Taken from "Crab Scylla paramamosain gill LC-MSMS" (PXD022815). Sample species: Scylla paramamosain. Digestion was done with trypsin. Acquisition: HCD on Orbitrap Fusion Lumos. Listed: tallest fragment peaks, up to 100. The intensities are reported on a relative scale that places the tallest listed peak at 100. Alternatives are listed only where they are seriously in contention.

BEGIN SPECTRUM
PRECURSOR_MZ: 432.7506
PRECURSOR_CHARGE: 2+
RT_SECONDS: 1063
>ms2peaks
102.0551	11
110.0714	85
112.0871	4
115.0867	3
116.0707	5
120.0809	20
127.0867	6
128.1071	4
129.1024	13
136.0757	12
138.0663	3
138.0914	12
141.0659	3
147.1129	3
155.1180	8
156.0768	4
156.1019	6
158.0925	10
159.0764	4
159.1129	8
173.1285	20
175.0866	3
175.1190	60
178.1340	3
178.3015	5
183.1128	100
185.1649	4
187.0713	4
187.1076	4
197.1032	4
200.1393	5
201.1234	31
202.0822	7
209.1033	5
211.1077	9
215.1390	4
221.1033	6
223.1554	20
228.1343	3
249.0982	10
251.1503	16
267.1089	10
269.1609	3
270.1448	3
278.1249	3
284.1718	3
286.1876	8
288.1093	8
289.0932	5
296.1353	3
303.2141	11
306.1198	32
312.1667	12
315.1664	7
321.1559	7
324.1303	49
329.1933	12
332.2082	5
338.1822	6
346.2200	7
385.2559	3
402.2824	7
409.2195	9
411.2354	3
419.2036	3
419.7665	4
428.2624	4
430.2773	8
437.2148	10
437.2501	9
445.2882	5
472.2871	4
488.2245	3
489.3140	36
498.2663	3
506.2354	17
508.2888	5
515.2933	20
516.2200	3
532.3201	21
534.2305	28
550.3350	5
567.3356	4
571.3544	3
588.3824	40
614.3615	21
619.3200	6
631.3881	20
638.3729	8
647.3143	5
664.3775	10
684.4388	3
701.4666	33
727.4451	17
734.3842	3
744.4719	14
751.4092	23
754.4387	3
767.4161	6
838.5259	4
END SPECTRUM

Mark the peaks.
183.1128	b2-H2O+
175.1190	y1+
201.1234	b2+
751.4092	y6+
532.3201	y4-H2O+
173.1285	a2+
136.0757	imm. Y
158.0925	y1-NH3+
664.3775	y5+
437.2501	y3+
321.1559	y2-NH3+
315.1664	b3+
338.1822	y2+
550.3350	y4+
112.0871	imm. R-NH3
734.3842	y6-NH3+

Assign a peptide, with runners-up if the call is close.
ISNIVYR
P(correct): 0.98

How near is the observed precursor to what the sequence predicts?
theoretical_mz=432.7505; error=+0.2 ppm.

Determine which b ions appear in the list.
b2 and b3.